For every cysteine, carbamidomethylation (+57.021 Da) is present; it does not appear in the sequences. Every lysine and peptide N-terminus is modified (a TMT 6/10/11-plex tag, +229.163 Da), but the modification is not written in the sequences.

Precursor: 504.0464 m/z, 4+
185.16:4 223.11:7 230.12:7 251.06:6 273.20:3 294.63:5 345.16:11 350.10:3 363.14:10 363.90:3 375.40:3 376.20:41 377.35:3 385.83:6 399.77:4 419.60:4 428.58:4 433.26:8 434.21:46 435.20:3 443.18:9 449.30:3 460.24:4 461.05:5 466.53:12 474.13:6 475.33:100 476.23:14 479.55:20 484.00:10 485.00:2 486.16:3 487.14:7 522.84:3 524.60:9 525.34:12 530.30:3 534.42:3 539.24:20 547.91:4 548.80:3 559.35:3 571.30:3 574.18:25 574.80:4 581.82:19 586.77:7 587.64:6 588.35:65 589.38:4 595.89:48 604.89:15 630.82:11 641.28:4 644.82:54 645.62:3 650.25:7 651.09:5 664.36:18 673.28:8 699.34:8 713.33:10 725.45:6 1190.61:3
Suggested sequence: DSRPLS[Phospho]PILHIVK
Conf.: 0.85
Not ruled out: DS[Phospho]RPLSPILHIVK - 0.15
Protein match: Protein transport protein Sec24B (SEC24B, O95487); Protein positions: 1219-1231; Order not fixed by the main ion series: S2-S6, P7-L9
Peak annotations under the best match:
| m/z | ion |
|---|---|
| 475.33 | y2 |
| 588.35 | y3 |
| 644.82 | b9++ |
| 595.89 | b9-H3PO4++ |
| 434.21 | b6-H3PO4++ |
| 376.20 | y1 |
| 479.55 | precursor-H3PO4++++ |
| 539.24 | b8-H3PO4++ |
| 664.36 | b10-H3PO4++ or y10-H3PO4++ |
| 476.23 | y2 isotope |
| 525.34 | y7++ |
| 345.16 | b1 |
| 363.14 | y4++ |
| 713.33 | b10++ or y10++ |
| 725.45 | y4 |
| 589.38 | y3 isotope |
| 1190.61 | b9-H3PO4 |
| 559.35 | y8-H3PO4++ |
| 377.35 | y1 isotope |

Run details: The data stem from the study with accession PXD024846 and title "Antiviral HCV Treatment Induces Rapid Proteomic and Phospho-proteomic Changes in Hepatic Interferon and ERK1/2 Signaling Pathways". Sample source (organism): Homo sapiens. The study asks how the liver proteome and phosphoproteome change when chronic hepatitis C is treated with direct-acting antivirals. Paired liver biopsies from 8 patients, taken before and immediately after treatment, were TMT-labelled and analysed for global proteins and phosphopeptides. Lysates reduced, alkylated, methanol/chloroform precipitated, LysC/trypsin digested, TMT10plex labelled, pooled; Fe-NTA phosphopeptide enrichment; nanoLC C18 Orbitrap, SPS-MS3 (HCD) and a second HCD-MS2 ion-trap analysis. Conditions of this sample: material: liver biopsy; clinical group: chronic hepatitis C virus infection; treatment: before and after direct-acting antiviral therapy mixed in TMT plex. The measurements were made on Orbitrap Fusion. Fragment tolerance: 0.5 m/z.